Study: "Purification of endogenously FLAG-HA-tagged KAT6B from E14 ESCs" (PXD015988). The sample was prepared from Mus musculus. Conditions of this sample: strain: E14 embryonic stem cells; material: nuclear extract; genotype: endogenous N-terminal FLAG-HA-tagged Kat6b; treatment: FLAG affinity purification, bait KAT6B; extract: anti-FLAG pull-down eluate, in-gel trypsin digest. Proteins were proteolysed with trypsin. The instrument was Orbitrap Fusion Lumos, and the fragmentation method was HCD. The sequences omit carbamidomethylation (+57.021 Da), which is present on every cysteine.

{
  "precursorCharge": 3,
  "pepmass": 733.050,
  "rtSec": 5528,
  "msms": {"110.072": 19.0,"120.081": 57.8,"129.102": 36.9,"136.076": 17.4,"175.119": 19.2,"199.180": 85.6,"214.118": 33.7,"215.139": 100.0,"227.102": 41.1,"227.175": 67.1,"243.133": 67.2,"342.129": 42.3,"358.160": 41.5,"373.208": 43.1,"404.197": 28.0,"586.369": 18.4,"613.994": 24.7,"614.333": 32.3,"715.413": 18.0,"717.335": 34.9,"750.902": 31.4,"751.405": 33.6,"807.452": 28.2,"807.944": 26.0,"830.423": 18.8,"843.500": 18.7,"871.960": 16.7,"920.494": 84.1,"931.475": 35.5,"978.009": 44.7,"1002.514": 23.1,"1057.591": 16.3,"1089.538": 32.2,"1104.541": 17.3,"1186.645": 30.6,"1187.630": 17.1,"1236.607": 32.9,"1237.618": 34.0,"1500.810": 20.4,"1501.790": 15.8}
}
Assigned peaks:
- 175.119: y1+
- 586.369: y5+
- 715.413: y6+
- 843.500: y7+
- 1057.591: y9+
- 1186.645: y10+
- 1500.810: y13+
- 750.902: y13++
- 807.452: y14++
- 871.960: y15++
- 920.494: y16++
- 613.994: y16+++
- 978.009: y17++
- 243.133: b2+
- 358.160: b3+
- 215.139: a2+
- 342.129: internal-EDP
- 614.333: y16+++ 13C
- 751.405: y13++ 13C
Candidate peptides:
#1 IEDPEINSIEDVKEGQLLR (0.99)
Modified residues: none | Molecular formula: C94H157N25O35 | Monoisotopic mass: 2196.1274 Da | Bonds covered: 11 of 18 | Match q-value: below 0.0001 | Protein match: Protein RRP5 homolog (Pdcd11, Q6NS46)
Further peaks fit a co-eluting peptide: LLFSATLTQDPEK, charge 2, m/z 731.89; its peaks: b2+ 227.175, y3+ 373.208, y7+ 830.423, y8+ 931.475, y9+ 1002.514, y10+ 1089.538, b11+ 1187.630, y11+ 1236.607